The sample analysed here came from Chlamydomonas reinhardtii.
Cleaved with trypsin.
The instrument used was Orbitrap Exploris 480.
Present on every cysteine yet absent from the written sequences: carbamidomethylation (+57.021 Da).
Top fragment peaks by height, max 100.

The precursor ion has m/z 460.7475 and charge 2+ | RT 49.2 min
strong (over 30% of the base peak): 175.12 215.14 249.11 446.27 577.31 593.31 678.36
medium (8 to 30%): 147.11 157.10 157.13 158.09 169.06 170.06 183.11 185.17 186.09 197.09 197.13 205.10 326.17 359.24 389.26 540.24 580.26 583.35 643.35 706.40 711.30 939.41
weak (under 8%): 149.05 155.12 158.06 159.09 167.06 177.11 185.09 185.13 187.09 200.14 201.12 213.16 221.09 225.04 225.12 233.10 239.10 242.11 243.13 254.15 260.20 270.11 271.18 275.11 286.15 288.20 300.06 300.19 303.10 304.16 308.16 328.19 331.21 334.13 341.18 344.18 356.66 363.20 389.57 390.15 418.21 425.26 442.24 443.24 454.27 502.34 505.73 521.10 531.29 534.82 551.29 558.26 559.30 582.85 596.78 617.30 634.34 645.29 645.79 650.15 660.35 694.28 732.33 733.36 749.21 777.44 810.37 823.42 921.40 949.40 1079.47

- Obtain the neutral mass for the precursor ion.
  919.480 Da, found by subtracting 1.00728 from the m/z and multiplying the difference by 2.

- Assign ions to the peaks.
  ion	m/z
int. AL-CO	157.13
y1-NH3	158.09
y1	175.12
int. AL	185.13
int. TM-CO	205.10
a2	215.14
b2-H2O	225.12
int. TM	233.10
b2	243.13
y2-NH3	271.18
y2	288.20
b3-H2O	326.17
b3	344.18
y3	359.24
y4	446.27
y5-H2O	559.30
y5	577.31
y6-H2O	660.35
y6	678.36

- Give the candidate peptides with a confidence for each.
  EITMSALR
Probability correct: 99%
Competing matches: none found

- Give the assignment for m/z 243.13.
  The ion observed at m/z 243.13 is b2. It represents the first 2 residues (EI), charge 1+.